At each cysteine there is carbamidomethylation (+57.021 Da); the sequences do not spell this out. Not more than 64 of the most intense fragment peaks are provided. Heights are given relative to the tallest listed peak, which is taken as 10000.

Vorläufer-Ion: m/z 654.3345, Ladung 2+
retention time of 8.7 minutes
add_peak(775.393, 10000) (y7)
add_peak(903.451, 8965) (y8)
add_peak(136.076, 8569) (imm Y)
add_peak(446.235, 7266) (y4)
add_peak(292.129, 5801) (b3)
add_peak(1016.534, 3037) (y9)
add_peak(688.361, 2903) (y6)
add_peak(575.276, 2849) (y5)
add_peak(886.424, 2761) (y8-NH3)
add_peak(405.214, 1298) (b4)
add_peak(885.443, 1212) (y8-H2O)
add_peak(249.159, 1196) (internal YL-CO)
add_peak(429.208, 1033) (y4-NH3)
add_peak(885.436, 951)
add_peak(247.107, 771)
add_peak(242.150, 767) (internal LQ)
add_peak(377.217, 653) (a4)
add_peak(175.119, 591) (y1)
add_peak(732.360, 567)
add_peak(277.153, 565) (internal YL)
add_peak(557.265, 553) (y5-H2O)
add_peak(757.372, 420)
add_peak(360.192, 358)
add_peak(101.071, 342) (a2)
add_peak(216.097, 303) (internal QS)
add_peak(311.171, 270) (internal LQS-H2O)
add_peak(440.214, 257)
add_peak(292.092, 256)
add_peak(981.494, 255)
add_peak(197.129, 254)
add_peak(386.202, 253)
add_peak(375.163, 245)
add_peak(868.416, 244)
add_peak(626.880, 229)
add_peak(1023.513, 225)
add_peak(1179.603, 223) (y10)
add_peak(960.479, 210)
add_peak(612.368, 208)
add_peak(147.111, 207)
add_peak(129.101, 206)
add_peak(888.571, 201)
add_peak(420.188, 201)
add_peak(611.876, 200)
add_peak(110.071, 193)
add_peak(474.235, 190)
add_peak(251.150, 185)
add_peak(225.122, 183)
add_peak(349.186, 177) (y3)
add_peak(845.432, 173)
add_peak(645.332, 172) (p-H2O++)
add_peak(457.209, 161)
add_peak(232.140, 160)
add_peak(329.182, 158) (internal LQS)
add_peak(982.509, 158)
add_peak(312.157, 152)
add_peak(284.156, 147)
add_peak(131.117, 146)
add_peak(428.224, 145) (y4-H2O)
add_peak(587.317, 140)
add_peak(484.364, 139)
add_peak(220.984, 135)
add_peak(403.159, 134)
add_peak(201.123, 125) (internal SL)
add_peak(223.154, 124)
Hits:
1. GAYLQSLEPSSR 99%
PTMs: none; Chemical formula: C56H90N16O20; Intensity explained: 87%; Cleavages seen: 9 of 11; Order not fixed by the main ion series: G1-A2

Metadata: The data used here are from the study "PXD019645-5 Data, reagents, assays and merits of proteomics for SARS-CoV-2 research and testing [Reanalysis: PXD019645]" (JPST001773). Proteolysis was carried out with trypsin. Data were collected on Orbitrap Fusion Lumos.